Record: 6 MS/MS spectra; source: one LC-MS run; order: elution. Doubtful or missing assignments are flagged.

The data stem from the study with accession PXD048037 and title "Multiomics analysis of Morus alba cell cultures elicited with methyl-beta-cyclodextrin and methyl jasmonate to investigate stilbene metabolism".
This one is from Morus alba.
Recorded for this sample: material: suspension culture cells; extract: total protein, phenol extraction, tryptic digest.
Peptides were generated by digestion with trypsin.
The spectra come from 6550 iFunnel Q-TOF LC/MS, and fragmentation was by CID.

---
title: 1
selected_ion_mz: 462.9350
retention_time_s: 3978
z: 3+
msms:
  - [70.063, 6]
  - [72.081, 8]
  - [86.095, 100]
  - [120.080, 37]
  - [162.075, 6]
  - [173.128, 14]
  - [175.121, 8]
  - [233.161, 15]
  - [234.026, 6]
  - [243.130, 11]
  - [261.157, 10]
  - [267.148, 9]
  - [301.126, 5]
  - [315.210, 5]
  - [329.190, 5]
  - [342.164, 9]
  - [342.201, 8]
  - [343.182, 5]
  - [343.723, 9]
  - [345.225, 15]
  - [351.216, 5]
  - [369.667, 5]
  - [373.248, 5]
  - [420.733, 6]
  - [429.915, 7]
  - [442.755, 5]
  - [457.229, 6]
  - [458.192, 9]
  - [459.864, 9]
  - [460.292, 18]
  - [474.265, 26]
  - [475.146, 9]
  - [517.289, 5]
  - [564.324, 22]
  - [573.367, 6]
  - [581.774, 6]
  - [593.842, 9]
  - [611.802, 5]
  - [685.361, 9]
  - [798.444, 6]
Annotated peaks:
y1 +R	175.121
y3 +VV	373.248
y4 +S	460.292
y5 +L	573.367
y10 2+	593.842
y11 3+ +T	429.915
a2	173.128
imm(V)	72.081
imm(L/I)	86.095
Putative peptide: VTAEK[Carbamyl]EILSVVR (doubtful, 35%)

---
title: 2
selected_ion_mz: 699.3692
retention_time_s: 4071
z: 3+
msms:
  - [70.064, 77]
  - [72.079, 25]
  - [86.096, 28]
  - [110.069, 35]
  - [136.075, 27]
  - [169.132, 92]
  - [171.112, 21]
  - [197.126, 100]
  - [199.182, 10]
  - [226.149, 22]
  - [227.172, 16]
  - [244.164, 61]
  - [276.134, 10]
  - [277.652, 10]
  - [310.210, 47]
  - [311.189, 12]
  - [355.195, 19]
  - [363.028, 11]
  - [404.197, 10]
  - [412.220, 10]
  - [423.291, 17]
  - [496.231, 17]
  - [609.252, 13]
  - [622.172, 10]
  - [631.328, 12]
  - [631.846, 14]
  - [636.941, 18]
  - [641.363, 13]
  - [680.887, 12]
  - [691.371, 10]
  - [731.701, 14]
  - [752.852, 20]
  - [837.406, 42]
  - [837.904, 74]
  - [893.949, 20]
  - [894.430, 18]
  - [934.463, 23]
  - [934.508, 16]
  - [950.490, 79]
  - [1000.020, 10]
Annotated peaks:
y2 +PK	244.164
y15 2+	837.406
y16 2+ +L	893.949
y17 2+ +I	950.490
y18 2+ +V	1000.020
b2 +PV	197.126
b3 +I	310.210
b4 +L	423.291
b13 2+	680.887
y3-H2O	355.195
a2	169.132
internal-LG	171.112
imm(P)	70.064
imm(V)	72.079
imm(L/I)	86.096
imm(H)	110.069
imm(Y)	136.075
y15 2+ iso1	837.904
Putative peptide: PVILGLETDHSVVAEYEPK (fairly confident, 90%)
Error: +1.0 ppm | Share of listed intensity explained: 72% | Source protein: glutathione transferase (L484_009075, W9QWQ9)

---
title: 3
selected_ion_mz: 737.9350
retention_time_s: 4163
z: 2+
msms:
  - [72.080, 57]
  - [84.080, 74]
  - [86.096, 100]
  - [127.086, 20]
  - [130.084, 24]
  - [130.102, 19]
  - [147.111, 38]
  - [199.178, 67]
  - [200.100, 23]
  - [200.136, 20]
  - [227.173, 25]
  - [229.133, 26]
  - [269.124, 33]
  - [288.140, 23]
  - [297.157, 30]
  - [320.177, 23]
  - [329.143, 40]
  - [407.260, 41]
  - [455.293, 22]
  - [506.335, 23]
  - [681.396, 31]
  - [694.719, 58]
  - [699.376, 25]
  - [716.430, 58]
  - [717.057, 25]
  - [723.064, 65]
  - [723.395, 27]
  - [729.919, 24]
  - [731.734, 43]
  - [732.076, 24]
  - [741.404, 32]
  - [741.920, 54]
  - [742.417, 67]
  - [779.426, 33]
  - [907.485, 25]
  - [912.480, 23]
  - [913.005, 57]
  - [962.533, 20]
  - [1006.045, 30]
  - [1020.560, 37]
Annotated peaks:
y1 +K	147.111
y3 +FL	407.260
y4 +V	506.335
y7 +DGT	779.426
y8 +Q	907.485
y9 +L	1020.560
y12 2+ +IGK[Carbamyl]	681.396
b2 +LI	227.173
b4 +GK[Carbamyl]	455.293
y1-NH3	130.084
a2	199.178
imm(V)	72.080
imm(K-NH3)	84.080
imm(L/I)	86.096
Putative peptide: LIGK[Carbamyl]LQDGTVFLK (fairly confident, 90%)
Error: -0.0 ppm | Share of listed intensity explained: 40% | Source protein: peptidylprolyl isomerase (L484_015821, W9RDP0)

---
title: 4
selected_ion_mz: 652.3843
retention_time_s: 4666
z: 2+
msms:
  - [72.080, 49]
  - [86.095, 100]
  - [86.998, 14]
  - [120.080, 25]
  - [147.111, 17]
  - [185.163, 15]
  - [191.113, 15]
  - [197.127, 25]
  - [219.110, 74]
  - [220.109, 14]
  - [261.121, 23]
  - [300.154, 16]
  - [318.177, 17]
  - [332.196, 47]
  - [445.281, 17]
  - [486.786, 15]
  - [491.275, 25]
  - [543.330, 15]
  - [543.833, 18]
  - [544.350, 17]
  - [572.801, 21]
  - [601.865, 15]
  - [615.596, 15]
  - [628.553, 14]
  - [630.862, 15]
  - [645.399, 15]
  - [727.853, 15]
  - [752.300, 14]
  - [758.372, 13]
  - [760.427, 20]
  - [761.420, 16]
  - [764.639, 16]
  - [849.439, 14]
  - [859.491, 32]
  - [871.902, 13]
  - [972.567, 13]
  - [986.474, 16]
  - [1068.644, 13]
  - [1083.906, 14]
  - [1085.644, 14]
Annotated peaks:
y1 +K	147.111
y5	645.399
y6 +D	760.427
y7 +V	859.491
y8 +L	972.567
y8 2+	486.786
y9 +L	1085.644
y9 2+	543.330
b2 +FA	219.110
b3 +L	332.196
b4 +L	445.281
b5 +V	544.350
y9-NH3	1068.644
imm(V)	72.080
imm(L/I)	86.095
imm(F)	120.080
y9 2+ iso1	543.833
Putative peptide: FALLVDDLK[Carbamyl]VK (leaning, 65%); or FALLVDDLKVK[Carbamyl] (doubtful, 20%)
Source protein: Glutaredoxin-dependent peroxiredoxin (L484_001936, W9SEV0)

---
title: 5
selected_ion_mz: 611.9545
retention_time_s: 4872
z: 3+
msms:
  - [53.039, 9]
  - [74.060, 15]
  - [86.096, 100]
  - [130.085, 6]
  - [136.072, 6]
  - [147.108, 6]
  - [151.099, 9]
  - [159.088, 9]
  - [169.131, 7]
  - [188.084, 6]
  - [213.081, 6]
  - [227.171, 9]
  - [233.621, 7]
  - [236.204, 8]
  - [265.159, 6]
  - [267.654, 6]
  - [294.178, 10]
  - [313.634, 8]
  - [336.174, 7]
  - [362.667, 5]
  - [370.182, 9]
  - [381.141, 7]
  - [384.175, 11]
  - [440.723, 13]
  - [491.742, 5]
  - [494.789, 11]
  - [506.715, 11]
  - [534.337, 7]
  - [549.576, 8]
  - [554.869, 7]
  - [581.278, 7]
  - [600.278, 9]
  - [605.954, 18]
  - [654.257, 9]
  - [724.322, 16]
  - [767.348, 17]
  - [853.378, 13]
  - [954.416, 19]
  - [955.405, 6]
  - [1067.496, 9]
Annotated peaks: -
Putative peptide: unassigned

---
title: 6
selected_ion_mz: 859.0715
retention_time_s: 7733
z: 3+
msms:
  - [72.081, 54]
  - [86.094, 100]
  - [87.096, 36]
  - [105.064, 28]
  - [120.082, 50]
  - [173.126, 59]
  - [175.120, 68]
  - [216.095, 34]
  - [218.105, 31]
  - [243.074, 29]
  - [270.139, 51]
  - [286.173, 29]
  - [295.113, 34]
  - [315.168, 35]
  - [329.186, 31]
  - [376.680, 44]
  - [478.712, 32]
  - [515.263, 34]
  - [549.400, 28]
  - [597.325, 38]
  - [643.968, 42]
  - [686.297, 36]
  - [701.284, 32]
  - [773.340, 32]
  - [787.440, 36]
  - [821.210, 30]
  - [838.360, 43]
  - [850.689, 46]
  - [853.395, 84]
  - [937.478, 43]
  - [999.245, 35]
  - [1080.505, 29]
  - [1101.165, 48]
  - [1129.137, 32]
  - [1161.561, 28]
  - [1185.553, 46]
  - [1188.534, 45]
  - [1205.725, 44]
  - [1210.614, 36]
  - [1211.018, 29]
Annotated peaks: -
Putative peptide: unidentified